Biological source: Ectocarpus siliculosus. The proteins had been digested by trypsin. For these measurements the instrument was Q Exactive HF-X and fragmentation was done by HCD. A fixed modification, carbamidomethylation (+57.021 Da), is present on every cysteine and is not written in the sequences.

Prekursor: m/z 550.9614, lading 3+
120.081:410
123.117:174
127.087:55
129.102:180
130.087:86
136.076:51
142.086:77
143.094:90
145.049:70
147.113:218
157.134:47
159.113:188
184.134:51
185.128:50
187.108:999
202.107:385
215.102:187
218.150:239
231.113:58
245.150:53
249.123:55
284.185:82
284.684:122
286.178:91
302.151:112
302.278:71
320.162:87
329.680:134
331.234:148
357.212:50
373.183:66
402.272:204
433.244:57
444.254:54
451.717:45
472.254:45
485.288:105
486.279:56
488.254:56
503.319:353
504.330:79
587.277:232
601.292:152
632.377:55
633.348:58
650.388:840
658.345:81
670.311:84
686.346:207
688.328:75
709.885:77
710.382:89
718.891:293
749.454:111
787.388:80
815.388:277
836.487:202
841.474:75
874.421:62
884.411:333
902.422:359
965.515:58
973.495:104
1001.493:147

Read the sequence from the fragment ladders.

Precursor m/z = 550.9614, charge = 3+, neutral mass = 1649.862 Da.

For the y series, read from the C-terminus and start from water plus a proton (19.018):
y1 147.113: +128.095 = K
y2 218.150: +71.037 = A
y3 331.234: +113.084 = L/I
y4 402.272: +71.038 = A
y5 503.319: +101.047 = T
y6 650.388: +147.069 = F
y7 749.454: +99.066 = V
y8 836.487: +87.033 = S
How far from the last y ion to MH+? 814.38 = unidentified residues

In the b series, reading runs from the N-terminus and begins at a proton (1.007):
b2 215.102: +214.095 = maybe D + V; order not shown
b(n) 587.277: +372.175 = possibly W + W
b(n) 686.346: +99.069 = V
b(n) 815.388: +129.042 = E
b(n) 902.422: +87.034 = S
b(n) 1001.493: +99.071 = V

Reading, N- to C-terminus: <214.095><372.175>VESVFTALAK (unresolved stretches are given as masses). Any L could be I.

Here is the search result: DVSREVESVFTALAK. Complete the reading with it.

214.095 Da is DV, whose residues add up to 214.095.
372.175 Da is SRE, whose residues add up to 372.176.
Calculated mass 1649.862 Da; observed 1649.862 Da.

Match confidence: very strong
Annotation: 120.081 (imm. F), 129.102 (y1-H2O), 130.087 (y1-NH3), 147.113 (y1), 157.134 (internal AL-CO), 185.128 (internal AL), 187.108 (a2), 215.102 (b2), 218.150 (y2), 231.113 (internal FT-H2O), 249.123 (internal FT), 286.178 (internal TAL), 302.151 (internal FTA-H2O), 320.162 (internal FTA), 331.234 (y3), 357.212 (internal TALA), 373.183 (internal SRE), 402.272 (y4), 433.244 (internal FTAL), 451.717 (b8^2+), 472.254 (internal VSRE), 503.319 (y5), 587.277 (b5), 632.377 (y6-H2O), 650.388 (y6), 686.346 (b6), 709.885 (y13-H2O^2+), 710.382 (y13-NH3^2+), 718.891 (y13^2+), 749.454 (y7), 815.388 (b7), 836.487 (y8), 874.421 (a8), 884.411 (b8-H2O), 902.422 (b8), 973.495 (a9), 1001.493 (b9)